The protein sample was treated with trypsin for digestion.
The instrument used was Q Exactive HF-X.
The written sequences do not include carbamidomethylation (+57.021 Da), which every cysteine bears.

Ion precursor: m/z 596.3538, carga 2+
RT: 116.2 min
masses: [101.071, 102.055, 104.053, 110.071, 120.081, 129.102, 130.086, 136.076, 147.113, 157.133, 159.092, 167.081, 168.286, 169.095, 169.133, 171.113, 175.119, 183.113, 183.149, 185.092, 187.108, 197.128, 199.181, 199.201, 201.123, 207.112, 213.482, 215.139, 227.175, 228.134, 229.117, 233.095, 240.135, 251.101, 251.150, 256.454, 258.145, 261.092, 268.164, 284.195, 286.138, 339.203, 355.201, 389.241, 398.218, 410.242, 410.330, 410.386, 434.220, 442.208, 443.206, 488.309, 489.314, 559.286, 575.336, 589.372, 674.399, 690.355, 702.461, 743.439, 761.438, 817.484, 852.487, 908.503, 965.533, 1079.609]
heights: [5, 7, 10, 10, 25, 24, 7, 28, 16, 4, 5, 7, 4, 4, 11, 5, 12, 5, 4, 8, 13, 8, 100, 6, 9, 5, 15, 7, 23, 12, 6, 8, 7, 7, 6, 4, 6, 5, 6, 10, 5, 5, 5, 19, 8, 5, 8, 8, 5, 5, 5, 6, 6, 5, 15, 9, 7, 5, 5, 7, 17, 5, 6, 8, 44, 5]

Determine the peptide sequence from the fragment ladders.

Converting the precursor at m/z 596.3538 (2+) to neutral mass gives 1190.693 Da.

From the C-terminus, the y series, with water plus one proton (19.018) as its origin:
y1 147.113: +128.095 = K
y3 389.241: +242.128 = a gap that could be E + L/I, or K + N
y4 488.309: +99.068 = V
y5 575.336: +87.027 = S
y6 674.399: +99.063 = V
y7 761.438: +87.039 = S
y8 908.503: +147.065 = F
y9 965.533: +57.030 = G
Taking the last y ion from MH+ leaves 226.17 = a mass that would fit L/I + L/I

We read the b series from the N-terminus, starting from a proton (1.007):
b2 227.175: +226.168 = a mass that would fit L/I + L/I
b3 284.195: +57.020 = G

Sequence with mass gaps: [226.168]GFSVSV[242.128]K.

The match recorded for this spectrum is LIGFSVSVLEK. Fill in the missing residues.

- LI: calculated 226.168, observed 226.168
- LE: calculated 242.127, observed 242.128
Peptide mass: 1190.691 Da (calculated).

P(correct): 0.99
Marked peaks: y1 (147.113), y3 (389.241), y4 (488.309), y5 (575.336), y6 (674.399), y7 (761.438), y8 (908.503), y9 (965.533), b2 (227.175), b3 (284.195), y1-H2O (129.102), y1-NH3 (130.086), y2-H2O (258.145), y7-H2O (743.439), a2 (199.181), internal SV-H2O (169.095), internal IG (171.113), internal SV (187.108), imm(E) (102.055), imm(F) (120.081)